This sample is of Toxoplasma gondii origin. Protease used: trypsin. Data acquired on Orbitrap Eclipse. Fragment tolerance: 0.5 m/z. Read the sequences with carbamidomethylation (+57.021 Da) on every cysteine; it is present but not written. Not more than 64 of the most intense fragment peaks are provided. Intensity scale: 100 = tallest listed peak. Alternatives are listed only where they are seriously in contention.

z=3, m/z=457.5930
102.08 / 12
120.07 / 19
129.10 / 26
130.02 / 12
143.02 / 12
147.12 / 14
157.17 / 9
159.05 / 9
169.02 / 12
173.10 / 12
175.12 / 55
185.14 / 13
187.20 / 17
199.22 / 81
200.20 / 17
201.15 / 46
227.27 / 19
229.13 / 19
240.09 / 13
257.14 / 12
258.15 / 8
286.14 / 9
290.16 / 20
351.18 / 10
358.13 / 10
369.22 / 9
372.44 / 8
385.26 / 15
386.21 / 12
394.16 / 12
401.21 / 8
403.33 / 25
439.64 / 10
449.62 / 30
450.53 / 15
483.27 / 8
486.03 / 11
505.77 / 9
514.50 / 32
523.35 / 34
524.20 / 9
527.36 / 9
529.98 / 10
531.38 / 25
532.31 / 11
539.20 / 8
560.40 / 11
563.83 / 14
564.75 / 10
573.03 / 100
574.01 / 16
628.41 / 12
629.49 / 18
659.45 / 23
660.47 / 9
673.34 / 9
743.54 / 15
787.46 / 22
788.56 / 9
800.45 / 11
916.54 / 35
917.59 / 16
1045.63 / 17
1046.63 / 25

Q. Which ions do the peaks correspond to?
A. 573.03 (y(9)^2) | 199.22 (a(2)) | 175.12 (y(1)) | 916.54 (y(7)) | 523.35 (y(8)^2) | 514.50 (y(8)-H2O^2) | 531.38 (y(4)) | 403.33 (y(3)) | 659.45 (y(5)) | 787.46 (y(6)) | 290.16 (y(2)) | 227.27 (b(2)) | 629.49 (y(10)^2) | 1045.63 (y(8)) | 917.59 (y(7) 13C) | 385.26 (y(3)-H2O or y(6)-H2O^2) | 532.31 (y(4) 13C) | 788.56 (y(6) 13C) | 157.17 (y(1)-H2O) | 660.47 (y(5) 13C)

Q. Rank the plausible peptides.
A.
- IIVEEQQKLDR 99%

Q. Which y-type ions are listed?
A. y1, y2, y3, y4, y5, y6, y7, y8, y9 and y10.

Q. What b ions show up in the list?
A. b2.

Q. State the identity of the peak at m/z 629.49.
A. You are looking at y(10)^2 at m/z 629.49, which corresponds to the last 10 residues (IVEEQQKLDR), charge 2+.

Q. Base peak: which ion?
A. m/z 573.03: y(9)^2, the last 9 residues (VEEQQKLDR), charge 2+.